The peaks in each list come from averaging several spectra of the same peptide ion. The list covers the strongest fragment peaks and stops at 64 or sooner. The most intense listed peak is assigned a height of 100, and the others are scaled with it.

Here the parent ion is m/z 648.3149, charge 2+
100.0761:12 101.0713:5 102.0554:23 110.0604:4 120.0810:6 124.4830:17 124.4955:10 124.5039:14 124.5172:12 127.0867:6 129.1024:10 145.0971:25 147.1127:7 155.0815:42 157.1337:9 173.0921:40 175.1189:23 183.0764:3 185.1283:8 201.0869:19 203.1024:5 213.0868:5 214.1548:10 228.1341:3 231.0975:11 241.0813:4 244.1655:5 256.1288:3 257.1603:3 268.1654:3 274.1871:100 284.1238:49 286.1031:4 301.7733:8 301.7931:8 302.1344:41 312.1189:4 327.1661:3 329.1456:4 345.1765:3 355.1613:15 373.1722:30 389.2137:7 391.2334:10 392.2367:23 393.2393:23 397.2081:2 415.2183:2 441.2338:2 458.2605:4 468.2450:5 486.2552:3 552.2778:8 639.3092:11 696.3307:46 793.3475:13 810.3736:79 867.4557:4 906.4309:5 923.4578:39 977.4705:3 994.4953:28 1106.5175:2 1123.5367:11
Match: ATEALNGSYDVR (99%)
PTMs: none
Molecular formula: C54H86N16O21
Explained intensity: 76%
Bonds covered: 10 of 11
Protein: Uncharacterized protein YuaX (yuaX, Q9JMR7)
Fragment ions:
imm E	102.0554
a(2)	145.0971
b(2)-H2O	155.0815
int(AL-CO)	157.1337
b(2)	173.0921
y(1)	175.1189
int(EA-H2O)	183.0764
int(AL)	185.1283
int(EA)	201.0869
int(TE-CO)	203.1024
int(TE-H2O)	213.0868
int(LN)	228.1341
int(TE)	231.0975
y(2)-NH3	257.1603
y(2)	274.1871
b(3)-H2O	284.1238
b(3)	302.1344
a(4)	345.1765
b(4)-H2O	355.1613
b(4)	373.1722
y(3)	389.2137
int(TEAL)	415.2183
a(5)	458.2605
b(5)-H2O	468.2450
b(5)	486.2552
y(4)	552.2778
y(5)	639.3092
y(6)	696.3307
y(7)-NH3	793.3475
y(7)	810.3736
y(8)-NH3	906.4309
y(8)	923.4578
y(9)-NH3	977.4705
y(9)	994.4953
y(10)-NH3	1106.5175
y(10)	1123.5367

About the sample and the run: Sample from Escherichia coli. Which fragmentation method? HCD.